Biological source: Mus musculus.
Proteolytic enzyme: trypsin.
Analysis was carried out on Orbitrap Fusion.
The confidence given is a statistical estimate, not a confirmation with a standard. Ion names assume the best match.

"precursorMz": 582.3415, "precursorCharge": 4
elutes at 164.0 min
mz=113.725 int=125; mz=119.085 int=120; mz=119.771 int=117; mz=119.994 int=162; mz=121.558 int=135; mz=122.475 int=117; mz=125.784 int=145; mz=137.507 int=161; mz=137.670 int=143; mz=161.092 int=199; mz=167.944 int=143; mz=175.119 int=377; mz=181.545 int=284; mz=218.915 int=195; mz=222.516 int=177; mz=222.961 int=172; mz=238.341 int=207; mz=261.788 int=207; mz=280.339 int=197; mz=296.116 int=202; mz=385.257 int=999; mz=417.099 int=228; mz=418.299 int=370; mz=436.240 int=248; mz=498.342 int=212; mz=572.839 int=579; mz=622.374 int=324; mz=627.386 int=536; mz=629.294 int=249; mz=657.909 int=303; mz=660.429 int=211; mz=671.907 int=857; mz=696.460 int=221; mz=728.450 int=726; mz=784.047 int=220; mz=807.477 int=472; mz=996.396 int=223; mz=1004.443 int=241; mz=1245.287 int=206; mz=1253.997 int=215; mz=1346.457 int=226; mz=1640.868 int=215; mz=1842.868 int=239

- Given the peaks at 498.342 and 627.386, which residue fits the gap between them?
  Gap 129.044: glutamate (E), residue mass 129.043.

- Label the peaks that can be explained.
  y1 at 175.119; y3 at 385.257; b1 at 418.299; y7^2+ at 436.240; y4 at 498.342; b7^2+ at 572.839; b8^2+ at 622.374; y5 at 627.386; b3 at 660.429; b9^2+ at 671.907; b10^2+ at 728.450; y7-CH4SO at 807.477

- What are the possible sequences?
  1. (tmtpro)-LLEVDNRVVLPM(ox)ELPIR (confident, 99%)

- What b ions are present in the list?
  b1, b3, b7, b8, b9 and b10.